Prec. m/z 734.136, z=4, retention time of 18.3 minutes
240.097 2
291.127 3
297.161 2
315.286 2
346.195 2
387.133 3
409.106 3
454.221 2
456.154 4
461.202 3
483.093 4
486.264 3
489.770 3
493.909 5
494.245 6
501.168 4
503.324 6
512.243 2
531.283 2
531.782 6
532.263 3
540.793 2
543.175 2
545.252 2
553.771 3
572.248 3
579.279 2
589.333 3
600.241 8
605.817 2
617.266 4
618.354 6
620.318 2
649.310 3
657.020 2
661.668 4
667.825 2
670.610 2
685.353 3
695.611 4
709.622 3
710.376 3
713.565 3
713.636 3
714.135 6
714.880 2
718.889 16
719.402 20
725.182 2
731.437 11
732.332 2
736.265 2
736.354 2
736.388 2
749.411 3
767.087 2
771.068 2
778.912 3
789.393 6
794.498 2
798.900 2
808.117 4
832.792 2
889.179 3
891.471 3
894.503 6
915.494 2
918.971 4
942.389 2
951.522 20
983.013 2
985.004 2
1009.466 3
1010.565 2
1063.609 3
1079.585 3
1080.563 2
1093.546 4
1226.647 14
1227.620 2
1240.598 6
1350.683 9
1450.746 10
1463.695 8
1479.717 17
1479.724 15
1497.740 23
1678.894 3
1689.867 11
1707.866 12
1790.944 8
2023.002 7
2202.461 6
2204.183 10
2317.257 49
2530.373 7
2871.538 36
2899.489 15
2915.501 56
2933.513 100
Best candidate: QQM[Oxidation]NVGTRPINLEPIFQGYIDSLKR
P(correct): 0.90
PTMs: oxidation on M3 | Matched intensity: 52% | Bonds covered: 11 of 24 | From protein: Keratin, type II cytoskeletal 2 epidermal (KRT2, P35908) | Location: 214-238 | Organism: Homo sapiens | Termini: one end was not made by the enzyme | Residues whose order the peaks leave open: Q1-M3, N4-V5, G6-N11, L12-E13, P14-I15, S22-R25
Fragment matches: y4 (503.324) | y5 (618.354) | y6 (731.437) | y7 (894.503) | y8 (951.522) | y9 (1079.585) | y10 (1226.647) | y12^2 (718.889) | y14 (1678.894) | y20 (2317.257) | y22 (2530.373) | b5 (617.266) | b13 (1497.740) | b15 (1707.866) | y9-18^2 (531.283) | y9-17^2 (531.782) | y12-17^2 (710.376) | b2-17 (240.097) | b3-17 (387.133) | b4-17 (501.168) | b5-17 (600.241) | b12-18 (1350.683) | b13-18 (1479.724) | b14-17^2 (789.393) | b15-18 (1689.867) | b16-64 (1790.944) | b16-18^2 (918.971) | b17-18^2 (983.013) | b18-17 (2023.002) | b19-17^2 (1093.546) | precursor (2933.513)

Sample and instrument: Protease: trypsin. The mass spectrometer used was timsTOF Pro, with CID as the fragmentation method.